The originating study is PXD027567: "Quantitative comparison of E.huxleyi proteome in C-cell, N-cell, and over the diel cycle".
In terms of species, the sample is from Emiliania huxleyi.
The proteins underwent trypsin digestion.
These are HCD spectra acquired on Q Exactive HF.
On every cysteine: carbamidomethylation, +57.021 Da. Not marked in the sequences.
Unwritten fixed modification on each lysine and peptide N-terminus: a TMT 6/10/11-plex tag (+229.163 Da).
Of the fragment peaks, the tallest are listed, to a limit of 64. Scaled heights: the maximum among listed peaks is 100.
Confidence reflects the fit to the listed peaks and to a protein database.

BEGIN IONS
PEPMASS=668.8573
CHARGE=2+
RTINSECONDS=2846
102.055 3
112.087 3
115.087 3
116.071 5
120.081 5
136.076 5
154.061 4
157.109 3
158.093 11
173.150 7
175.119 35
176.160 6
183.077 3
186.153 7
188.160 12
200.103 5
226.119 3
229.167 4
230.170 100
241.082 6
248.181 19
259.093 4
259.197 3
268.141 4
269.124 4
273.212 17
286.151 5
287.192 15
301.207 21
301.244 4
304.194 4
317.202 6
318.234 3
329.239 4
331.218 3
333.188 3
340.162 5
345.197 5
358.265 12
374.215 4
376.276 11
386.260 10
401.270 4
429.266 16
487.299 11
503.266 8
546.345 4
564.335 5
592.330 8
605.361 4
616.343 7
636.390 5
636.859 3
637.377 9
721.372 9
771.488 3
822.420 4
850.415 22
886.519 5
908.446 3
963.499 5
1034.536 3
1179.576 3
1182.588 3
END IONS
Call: AQYEEIAQR (0.99)
Modifications: only the fixed ones; Calculated monoisotopic mass: 1335.6986 Da; Bonds covered: 8 of 8; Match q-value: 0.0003; Measured neutral mass: 1335.700 Da; Residues the ladder does not order: none
Fragment assignments:
102.06 imm(E)
112.09 imm(R-NH3)
136.08 imm(Y)
157.11 y1-H2O
158.09 y1-NH3
175.12 y1
230.17 whole tag
273.21 a1
286.15 y2-NH3
301.21 b1
374.22 y3
401.27 a2
429.27 b2
487.30 y4
564.34 a3
592.33 b3
616.34 y5
721.37 b4
822.42 a5
850.42 b5
908.45 y7
963.50 b6
1034.54 b7